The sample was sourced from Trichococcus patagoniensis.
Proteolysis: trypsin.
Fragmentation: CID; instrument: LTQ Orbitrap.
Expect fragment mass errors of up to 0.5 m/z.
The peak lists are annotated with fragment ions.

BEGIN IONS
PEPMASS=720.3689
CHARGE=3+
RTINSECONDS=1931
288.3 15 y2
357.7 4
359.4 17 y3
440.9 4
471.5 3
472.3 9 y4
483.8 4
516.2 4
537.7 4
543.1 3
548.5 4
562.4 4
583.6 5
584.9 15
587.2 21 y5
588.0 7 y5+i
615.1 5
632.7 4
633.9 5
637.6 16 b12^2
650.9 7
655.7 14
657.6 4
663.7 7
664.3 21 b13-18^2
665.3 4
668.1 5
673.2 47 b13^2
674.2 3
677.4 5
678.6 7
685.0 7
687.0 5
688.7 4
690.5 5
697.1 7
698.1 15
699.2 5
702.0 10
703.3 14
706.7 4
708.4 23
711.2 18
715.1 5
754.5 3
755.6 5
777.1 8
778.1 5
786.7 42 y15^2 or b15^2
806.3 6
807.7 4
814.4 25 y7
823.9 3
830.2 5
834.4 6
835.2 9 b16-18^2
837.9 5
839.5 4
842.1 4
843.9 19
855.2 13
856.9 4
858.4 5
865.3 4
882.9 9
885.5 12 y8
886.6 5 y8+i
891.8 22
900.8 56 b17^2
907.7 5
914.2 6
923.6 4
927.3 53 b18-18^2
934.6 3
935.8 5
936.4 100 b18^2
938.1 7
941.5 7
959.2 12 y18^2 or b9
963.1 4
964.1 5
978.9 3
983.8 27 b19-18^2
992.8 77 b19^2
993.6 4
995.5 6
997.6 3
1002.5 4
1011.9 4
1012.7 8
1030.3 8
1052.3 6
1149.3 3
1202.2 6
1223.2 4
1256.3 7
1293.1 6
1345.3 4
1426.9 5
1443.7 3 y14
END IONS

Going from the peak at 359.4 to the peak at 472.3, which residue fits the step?
The spacing comes out at 112.9. That corresponds to leucine or isoleucine (L/I), residue mass 113.1.

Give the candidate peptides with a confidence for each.
1. ELEESKTAAADEAVQDLALR, probability 0.99

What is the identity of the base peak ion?
The signal at m/z 936.4 corresponds to b18^2, namely the first 18 residues (ELEESKTAAADEAVQDLA), charge 2+.

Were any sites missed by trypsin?
1, C-terminal to K6.